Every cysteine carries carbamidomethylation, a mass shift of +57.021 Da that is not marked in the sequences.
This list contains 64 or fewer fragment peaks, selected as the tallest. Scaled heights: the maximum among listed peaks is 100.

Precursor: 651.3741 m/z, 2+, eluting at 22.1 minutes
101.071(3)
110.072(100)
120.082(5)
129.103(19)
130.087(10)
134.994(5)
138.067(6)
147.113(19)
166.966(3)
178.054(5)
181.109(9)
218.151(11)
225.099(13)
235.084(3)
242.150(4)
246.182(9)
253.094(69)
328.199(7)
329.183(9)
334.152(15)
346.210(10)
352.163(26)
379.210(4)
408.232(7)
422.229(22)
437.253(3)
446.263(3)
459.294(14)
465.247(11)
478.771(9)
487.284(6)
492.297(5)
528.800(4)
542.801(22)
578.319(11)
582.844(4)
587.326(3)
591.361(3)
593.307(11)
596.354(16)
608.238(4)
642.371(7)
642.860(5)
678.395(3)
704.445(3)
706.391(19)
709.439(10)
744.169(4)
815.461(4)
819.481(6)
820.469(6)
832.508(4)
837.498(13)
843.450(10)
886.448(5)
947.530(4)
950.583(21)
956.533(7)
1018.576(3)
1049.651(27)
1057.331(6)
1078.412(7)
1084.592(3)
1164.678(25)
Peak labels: 147.113 [y(1) +K] | 218.151 [y(2) +A] | 346.210 [y(3) +Q] | 459.294 [y(4) +L] | 596.354 [y(5) +H] | 709.439 [y(6) +L] | 837.498 [y(7) +Q] | 950.583 [y(8) +I] | 1049.651 [y(9) +V] | 1164.678 [y(10) +D] | 582.844 [y(10)^2+] | 253.094 [b(2) +HD] | 352.163 [b(3) +V] | 465.247 [b(4) +I] | 593.307 [b(5) +Q] | 706.391 [b(6) +L] | 843.450 [b(7) +H] | 422.229 [b(7)^2+] | 956.533 [b(8) +L] | 478.771 [b(8)^2+] | 1084.592 [b(9) +Q] | 542.801 [b(9)^2+] | 578.319 [b(10)^2+ +A] | 129.103 [y(1)-H2O] | 130.087 [y(1)-NH3] | 328.199 [y(3)-H2O] | 329.183 [y(3)-NH3] | 820.469 [y(7)-NH3] | 235.084 [b(2)-H2O] | 334.152 [b(3)-H2O] | 225.099 [a(2)] | 437.253 [a(4)] | 678.395 [a(6)] | 815.461 [a(7)] | 642.371 [p-H2O^2+] | 642.860 [p-NH3^2+] | 242.150 [IQ internal] | 379.210 [QLH internal] | 492.297 [IQLH internal] | 101.071 [Q immonium] | 110.072 [H immonium]
Best hit: HDVIQLHLQAK
Assignment confidence: 99%
Monoisotopic mass: 1300.7252 Da; Precursor error: +6.5 ppm; Bonds covered: 10 of 10; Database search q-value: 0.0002; Order not fixed by the main ion series: none

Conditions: The origin of the sample is Equus caballus. Conditions of this sample: material: airway mucus from bronchoalveolar lavage fluid; extract: Alcian Blue precipitated mucus pellet, FASP tryptic digest. Peptides were generated by digestion with trypsin. Instrument used: Q Exactive HF. Fragmentation used: HCD.